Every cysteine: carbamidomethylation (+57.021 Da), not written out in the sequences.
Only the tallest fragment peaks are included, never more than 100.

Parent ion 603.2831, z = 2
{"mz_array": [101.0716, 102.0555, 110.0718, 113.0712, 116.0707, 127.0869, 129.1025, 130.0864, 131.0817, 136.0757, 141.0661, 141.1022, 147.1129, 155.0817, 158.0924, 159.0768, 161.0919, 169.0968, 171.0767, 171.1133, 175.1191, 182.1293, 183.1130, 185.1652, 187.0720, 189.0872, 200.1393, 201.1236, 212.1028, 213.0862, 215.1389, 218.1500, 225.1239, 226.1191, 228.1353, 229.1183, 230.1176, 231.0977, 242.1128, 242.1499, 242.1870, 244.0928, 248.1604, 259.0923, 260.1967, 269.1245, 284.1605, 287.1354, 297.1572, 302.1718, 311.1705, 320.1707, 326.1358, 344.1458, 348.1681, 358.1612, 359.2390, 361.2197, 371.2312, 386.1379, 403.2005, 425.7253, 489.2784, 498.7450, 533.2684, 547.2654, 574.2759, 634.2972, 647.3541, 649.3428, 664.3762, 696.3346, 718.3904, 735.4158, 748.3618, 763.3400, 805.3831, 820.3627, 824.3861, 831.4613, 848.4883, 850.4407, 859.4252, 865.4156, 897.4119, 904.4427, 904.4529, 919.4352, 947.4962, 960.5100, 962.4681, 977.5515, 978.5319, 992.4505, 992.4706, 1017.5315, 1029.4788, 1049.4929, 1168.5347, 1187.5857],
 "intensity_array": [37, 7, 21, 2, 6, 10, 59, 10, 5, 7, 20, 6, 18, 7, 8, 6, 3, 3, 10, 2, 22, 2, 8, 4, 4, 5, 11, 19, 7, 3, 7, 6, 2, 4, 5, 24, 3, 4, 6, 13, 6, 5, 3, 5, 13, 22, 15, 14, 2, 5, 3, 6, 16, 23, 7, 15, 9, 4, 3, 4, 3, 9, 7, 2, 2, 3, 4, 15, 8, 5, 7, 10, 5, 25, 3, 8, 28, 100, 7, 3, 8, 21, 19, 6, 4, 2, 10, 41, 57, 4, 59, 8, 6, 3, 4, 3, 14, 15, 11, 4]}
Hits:
1. GTQVGECDALR: 0.99
Mods: only the fixed ones; Elemental formula: C47H80N16O19S; Monoisotopic mass: 1204.5506 Da; Precursor error: +0.8 ppm; Observed mass: 1204.552 Da; Order not shown by the fragments: G1-T2, C7-D8, A9-L10
Fragment matches: y7 = 820.3627 | y8 = 919.4352 | immonium Q = 101.0716 | b3-18 = 269.1245 | y1 = 175.1191 | b2-18 = 141.0661 | y5 = 634.2972 | b3 = 287.1354 | y9-18 = 1029.4788 | y3 = 359.2390 | y6 = 763.3400 | y1-17 = 158.0924 | immonium E = 102.0555 | b2 = 159.0768 | a2 = 131.0817

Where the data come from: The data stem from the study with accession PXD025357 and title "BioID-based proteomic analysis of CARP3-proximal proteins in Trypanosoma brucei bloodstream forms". Material from Trypanosoma brucei was analysed. The sample: material: cells; time: bloodstream form. Proteins were digested with trypsin. What were the spectra measured on? Q Exactive. Note that fragments of known charge are reported as if singly charged.